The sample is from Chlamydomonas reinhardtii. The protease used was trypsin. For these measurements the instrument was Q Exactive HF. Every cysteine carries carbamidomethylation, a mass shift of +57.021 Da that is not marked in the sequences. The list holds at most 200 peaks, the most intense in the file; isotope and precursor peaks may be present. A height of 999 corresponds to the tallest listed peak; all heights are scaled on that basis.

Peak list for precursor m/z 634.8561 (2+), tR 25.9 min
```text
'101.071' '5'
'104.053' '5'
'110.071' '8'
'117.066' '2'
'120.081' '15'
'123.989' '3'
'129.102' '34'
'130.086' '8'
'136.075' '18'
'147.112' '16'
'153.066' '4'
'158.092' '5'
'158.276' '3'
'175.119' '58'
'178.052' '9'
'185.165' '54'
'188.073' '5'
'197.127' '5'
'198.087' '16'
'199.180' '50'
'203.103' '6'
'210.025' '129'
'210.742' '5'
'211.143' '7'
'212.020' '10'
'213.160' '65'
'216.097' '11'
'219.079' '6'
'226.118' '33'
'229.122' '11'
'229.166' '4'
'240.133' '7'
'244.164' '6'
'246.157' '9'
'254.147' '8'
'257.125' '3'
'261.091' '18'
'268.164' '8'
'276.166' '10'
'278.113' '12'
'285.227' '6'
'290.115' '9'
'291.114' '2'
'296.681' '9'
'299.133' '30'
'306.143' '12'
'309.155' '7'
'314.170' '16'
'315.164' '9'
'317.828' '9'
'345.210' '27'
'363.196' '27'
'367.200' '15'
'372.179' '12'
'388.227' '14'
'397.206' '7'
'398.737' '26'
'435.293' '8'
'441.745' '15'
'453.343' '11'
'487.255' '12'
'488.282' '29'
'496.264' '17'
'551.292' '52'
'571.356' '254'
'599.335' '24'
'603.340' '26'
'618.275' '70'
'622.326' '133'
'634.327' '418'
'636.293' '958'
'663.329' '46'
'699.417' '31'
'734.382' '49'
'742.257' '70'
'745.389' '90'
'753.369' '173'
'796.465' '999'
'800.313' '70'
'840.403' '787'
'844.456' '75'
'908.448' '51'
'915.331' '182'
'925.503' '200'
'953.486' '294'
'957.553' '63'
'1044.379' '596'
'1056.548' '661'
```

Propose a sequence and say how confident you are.
LVMEPQPVTVR
Certainty: 99%
Other possibilities: none found

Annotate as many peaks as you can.
imm. Q	101.071
imm. M	104.053
y1-NH3	158.092
y1	175.119
a2	185.165
PV internal	197.127
b2	213.160
PQ internal	226.118
ME internal	261.091
y7++	398.737
y5	571.356
y6	699.417
y7	796.465
y8	925.503
y9	1056.548
Probably co-isolated: GSATLSMAYAAAR (2+), giving b3 216.097, y2 246.157, y4 388.227, y5 551.292, y6 622.326, y7 753.369, y8 840.403, y9 953.486